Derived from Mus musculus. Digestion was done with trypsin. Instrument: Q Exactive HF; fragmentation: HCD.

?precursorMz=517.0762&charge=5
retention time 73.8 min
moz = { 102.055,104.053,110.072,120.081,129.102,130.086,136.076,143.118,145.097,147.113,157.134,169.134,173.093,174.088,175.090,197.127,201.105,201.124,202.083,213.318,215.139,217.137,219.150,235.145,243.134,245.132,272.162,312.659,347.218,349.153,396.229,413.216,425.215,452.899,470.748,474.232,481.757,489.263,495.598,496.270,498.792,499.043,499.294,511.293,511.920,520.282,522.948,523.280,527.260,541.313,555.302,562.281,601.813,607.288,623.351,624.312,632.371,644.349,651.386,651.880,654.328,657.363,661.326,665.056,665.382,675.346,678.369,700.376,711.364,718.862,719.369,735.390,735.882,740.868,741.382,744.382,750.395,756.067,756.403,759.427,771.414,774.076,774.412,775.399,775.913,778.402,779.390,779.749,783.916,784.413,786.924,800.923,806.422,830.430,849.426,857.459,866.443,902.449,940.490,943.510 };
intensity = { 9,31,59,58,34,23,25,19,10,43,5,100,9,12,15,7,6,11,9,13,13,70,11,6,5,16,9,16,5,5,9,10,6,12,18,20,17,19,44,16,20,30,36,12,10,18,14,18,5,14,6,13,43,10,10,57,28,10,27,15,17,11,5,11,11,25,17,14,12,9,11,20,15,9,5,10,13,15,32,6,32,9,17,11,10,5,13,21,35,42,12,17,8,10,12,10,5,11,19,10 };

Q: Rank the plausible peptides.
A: LMATLRNTNPNFVRCIIPNHEK, high, 99%

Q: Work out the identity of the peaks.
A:
102.055  immonium E
104.053  immonium M
110.072  immonium H
120.081  immonium F
129.102  y(1)-H2O+
130.086  y(1)-NH3+
147.113  y(1)+
217.137  a(2)+
245.132  b(2)+
312.659  y(5)++
413.216  y(3)+
522.948  y(13)+++
523.280  y(13)+++ M+1
527.260  y(4)+
555.302  y(9)++
607.288  y(5)-NH3+
624.312  y(5)+
678.369  y(11)++
735.390  y(12)++
756.067  y(19)+++
756.403  y(19)+++ M+1
775.399  y(13)-NH3++
779.749  y(20)+++
783.916  y(13)++
784.413  y(13)++ M+1
806.422  b(14)-NH3++
866.443  b(15)++